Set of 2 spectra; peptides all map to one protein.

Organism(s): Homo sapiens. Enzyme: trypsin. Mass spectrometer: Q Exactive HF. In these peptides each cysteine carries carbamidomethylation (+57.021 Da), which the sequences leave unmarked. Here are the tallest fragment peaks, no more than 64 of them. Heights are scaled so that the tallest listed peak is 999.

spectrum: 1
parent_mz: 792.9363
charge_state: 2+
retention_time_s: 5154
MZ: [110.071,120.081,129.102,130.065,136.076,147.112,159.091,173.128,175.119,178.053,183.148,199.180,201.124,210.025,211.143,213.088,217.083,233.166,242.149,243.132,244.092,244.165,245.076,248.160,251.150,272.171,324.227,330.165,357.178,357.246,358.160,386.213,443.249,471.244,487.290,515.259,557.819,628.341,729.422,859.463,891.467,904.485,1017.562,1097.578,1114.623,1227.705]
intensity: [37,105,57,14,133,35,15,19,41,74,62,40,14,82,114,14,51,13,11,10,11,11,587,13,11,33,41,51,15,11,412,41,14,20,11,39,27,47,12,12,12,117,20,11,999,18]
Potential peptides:
#1 N(deam)ELIPLIYLENPR (0.98)
Fragment matches: 1114.623 y9+, 245.076 b2+, 358.160 b3+, 136.076 imm Y, 904.485 y7+, 211.143 internal IP, 183.148 internal IP-CO, 217.083 a2+, 330.165 a3+, 628.341 y5+, 175.119 y1+, 386.213 y3+, 324.227 internal LIP, 515.259 y4+, 272.171 y2+, 557.819 y9++, 471.244 b4+, 1017.562 y8+, 1227.705 y10+, 357.178 internal LEN, 443.249 a4+, 729.422 internal PLIYLE, 244.092 internal EN, 487.290 internal PLIY, 243.132 internal EL

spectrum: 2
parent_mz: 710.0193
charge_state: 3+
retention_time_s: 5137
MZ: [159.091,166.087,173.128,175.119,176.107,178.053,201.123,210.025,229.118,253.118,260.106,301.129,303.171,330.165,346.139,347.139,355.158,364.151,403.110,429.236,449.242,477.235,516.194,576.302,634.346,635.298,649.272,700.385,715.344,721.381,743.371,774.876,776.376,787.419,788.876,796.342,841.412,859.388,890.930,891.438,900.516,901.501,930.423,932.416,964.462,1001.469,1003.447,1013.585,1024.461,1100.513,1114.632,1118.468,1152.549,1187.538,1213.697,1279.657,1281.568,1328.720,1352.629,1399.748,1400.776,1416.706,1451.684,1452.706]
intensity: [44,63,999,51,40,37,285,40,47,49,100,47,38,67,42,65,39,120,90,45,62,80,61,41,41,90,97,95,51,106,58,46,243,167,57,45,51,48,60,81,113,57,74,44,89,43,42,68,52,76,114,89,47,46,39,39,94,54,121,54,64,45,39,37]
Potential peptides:
#1 SLFTDLVAEKDLFHCVSF (0.99)
Fragment matches: 173.128 a2+, 201.123 b2+, 1352.629 y11+, 364.151 internal FTD, 649.272 y5+, 1281.568 y10+, 964.462 y16++, 891.438 y15++ isotope, 477.235 internal LFTD, 330.165 internal TDL, 347.139 internal CVS, 166.087 y1+, 449.242 b4+, 890.930 y15++, 1024.461 y8+, 253.118 y2+, 1152.549 y9+, 796.342 y6+, 429.236 internal TDLV, 346.139 internal FTD-H2O, 1451.684 y12+

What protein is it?
Pregnancy zone protein (PZP, P20742).

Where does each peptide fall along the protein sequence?
SLFTDLVAEKDLFHCVSF (71-88), NELIPLIYLENPR (158-170).

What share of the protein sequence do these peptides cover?
2% of the sequence (31 out of 1482 residues).